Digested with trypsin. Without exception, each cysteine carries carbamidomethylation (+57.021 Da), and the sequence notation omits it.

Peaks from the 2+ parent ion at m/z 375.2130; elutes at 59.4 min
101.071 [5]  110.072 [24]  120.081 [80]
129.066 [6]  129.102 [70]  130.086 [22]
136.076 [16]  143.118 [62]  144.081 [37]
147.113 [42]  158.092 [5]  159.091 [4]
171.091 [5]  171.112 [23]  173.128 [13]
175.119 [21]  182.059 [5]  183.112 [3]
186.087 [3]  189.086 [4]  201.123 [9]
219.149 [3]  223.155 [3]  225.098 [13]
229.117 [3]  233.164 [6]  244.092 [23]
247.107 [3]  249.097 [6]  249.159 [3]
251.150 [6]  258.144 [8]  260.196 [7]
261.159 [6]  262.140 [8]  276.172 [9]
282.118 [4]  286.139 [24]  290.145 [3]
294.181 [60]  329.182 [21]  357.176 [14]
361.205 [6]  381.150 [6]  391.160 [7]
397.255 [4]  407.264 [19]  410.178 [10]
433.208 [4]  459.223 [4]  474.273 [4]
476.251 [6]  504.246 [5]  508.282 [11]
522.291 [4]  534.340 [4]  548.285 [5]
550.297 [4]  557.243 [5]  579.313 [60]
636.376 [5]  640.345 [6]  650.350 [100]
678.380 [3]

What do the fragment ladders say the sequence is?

Neutral mass 748.411 Da (precursor m/z 375.2130, 2+).

With water plus a proton (19.018) as the starting point, the y ladder from the C-terminus reads:
y1 147.113: +128.095 = K
y2 294.181: +147.068 = F
y3 407.264: +113.083 = L/I
y4 522.291: +115.027 = D
y5 579.313: +57.022 = G
y6 650.350: +71.037 = A
Subtract the last y ion from the whole peptide (MH+): 99.07 = V

The spectrum is assigned to VAGDIFK, calculated mass 748.412 Da. These steps cannot tell L from I.

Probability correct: 0.99
Peak identities:
AG-28 internal: 101.071
imm F: 120.081
AG internal: 129.066
y1-18: 129.102
y1-17: 130.086
a2: 143.118
y1: 147.113
b2: 171.112
DI-28 internal: 201.123
DI internal: 229.117
IF-28 internal: 233.164
AGD internal: 244.092
IF internal: 261.159
y2-18: 276.172
GDI internal: 286.139
y2: 294.181
AGDI internal: 357.176
y3: 407.264
GDIF internal: 433.208
y4: 522.291
y5: 579.313
y6: 650.350